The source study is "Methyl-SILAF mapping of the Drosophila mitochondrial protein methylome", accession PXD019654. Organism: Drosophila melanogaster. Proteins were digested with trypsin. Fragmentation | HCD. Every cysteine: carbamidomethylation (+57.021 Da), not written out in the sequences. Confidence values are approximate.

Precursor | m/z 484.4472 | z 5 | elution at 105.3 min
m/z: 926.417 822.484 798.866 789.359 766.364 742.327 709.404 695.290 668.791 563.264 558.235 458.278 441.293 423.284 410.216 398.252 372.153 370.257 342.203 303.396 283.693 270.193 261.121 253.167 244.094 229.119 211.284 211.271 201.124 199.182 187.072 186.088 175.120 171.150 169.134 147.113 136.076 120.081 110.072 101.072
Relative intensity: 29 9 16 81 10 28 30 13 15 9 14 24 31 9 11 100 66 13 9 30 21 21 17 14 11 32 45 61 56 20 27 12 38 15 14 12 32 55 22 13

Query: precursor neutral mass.
Subtract 1.00728 from the m/z and multiply the result by 5: 2417.200 Da.

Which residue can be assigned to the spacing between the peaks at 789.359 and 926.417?
The gap comes to 137.058. The residue that fits is histidine (H), residue mass 137.059.

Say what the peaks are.
398.252 b3, 789.359 y6, 201.124 internal DL-CO, 120.081 Imm-F, 175.120 y1, 229.119 internal DL, 709.404 b6, 926.417 y7, 742.327 y12^2+, 187.072 internal DA, 110.072 Imm-H, 270.193 b2, 798.866 y13^2+, 668.791 y11^2+, 253.167 b2-NH3, 370.257 a3, 101.072 Imm-Q, 342.203 internal DLI, 563.264 y4, 822.484 b7

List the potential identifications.
1. LRQPVDLIFSDAHHPELCDR - 0.99